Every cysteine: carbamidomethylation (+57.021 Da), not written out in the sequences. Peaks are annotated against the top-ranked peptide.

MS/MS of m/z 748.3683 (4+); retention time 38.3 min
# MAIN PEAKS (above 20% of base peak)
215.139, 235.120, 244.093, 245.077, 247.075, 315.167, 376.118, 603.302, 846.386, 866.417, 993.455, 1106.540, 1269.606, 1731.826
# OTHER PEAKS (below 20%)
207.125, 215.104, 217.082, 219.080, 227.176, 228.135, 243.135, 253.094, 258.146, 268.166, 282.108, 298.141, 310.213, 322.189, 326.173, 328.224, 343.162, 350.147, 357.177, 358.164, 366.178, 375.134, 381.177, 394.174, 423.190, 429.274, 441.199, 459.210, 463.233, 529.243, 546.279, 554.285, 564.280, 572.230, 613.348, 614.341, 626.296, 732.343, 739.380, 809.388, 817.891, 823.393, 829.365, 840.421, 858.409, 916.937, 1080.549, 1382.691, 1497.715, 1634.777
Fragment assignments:
ion	m/z
y2	322.189
y4	546.279
y5	603.302
y6	732.343
y7	846.386
y8	993.455
y9	1106.540
y10	1269.606
y11	1382.691
y12	1497.715
y13	1634.777
y13²⁺	817.891
y14	1731.826
y14²⁺	866.417
y15²⁺	916.937
y18²⁺	1080.549
b3	244.093
b4	343.162
y6-NH3²⁺	358.164
y7-NH3	829.365
y10-H2O²⁺	626.296
a4	315.167
PH-CO internal	207.125
DV internal	215.104
IT internal	215.139
DE-CO internal	217.082
MD-CO internal	219.080
IL internal	227.176
PH internal	235.120
EI internal	243.135
DE internal	245.077
MD internal	247.075
HD internal	253.094
ITI-H2O internal	310.213
ITI internal	328.224
PHD internal	350.147
HDL internal	366.178
MDE internal	376.118
TILT internal	429.274
DEIT internal	459.210
PHDL internal	463.233
HDLY internal	529.243
PHDLYL internal	739.380
Rank 1: GADVMDEITILTPHDLYLFNEGSHFR
ID confidence: very high, 99%
Lower-ranked matches: none
Mods: none
Molecular formula: C134H200N34O42S
Precursor error: +5.4 ppm
Protein's organism: Nitrospira moscoviensis
Precursor neutral mass: 2989.444 Da
Stretches of unproven order: G1-D3, M5-I8, T9-L11, S23-H24, F25-R26

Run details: The sample was taken from Nitrospira moscoviensis. Conditions of this sample: strain: M-1; genome: NZ_CP011801.1; material: cells; medium: NOB mineral salts medium with nitrite; setting: membrane bioreactor, steady state; extract: membrane protein fraction (DDM solubilised). The digestion used trypsin. MS/MS acquired on Q Exactive.